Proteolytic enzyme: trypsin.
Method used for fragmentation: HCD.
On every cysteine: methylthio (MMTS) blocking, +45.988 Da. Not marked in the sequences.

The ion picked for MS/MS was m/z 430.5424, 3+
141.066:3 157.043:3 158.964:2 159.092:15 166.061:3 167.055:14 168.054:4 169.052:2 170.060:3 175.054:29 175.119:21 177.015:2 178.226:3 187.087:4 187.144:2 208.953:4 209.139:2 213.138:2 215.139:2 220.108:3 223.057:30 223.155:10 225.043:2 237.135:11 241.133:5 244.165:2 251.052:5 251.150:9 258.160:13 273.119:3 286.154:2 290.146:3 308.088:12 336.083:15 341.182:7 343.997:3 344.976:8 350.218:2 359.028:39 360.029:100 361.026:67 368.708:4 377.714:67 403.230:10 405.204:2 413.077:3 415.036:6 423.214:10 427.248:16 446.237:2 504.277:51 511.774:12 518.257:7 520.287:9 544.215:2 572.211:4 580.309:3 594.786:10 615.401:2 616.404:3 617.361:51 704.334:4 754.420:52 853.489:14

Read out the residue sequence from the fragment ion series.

In neutral form, the 3+ precursor at m/z 430.5424 has a mass of 1288.605 Da.

The y ions, taken from the C-terminus, build up from water plus a proton (19.018):
y1 175.119: +156.101 = R
y2 290.146: +115.027 = D
y3 403.230: +113.084 = L/I
y4 504.277: +101.047 = T
y5 617.361: +113.084 = L/I
y6 754.420: +137.059 = H
y7 853.489: +99.069 = V
Last y ion to MH+: 436.12 = a gap of unknown composition

That gives {436.12}VHLTLDR; these steps do not settle the rest. Leu and Ile weigh the same, so both are written L.

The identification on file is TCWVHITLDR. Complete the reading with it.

TC(+45.99)W accounts for the 436.12 gap (calc. 436.124).
Its calculated mass is 1288.606 Da, and the precursor gives 1288.605.

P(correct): 99%
Ions assigned: 175.119 (y1); 290.146 (y2); 403.230 (y3); 504.277 (y4); 617.361 (y5); 754.420 (y6); 377.714 (y6^2); 853.489 (y7); 427.248 (y7^2); 520.287 (y8^2); 594.786 (y9^2); 251.052 (b2); 273.119 (y2-NH3); 368.708 (y6-H2O^2); 511.774 (y8-NH3^2); 223.057 (a2); 187.144 (internal IT-CO); 209.139 (internal VH-CO); 215.139 (internal IT); 223.155 (internal HI-CO); 237.135 (internal VH); 251.150 (internal HI); 258.160 (internal WV-CO); 286.154 (internal WV); 308.088 (internal CW-CO); 336.083 (internal CW); 350.218 (internal VHI); 423.214 (internal WVH); 572.211 (internal CWVH); 159.092 (immonium W)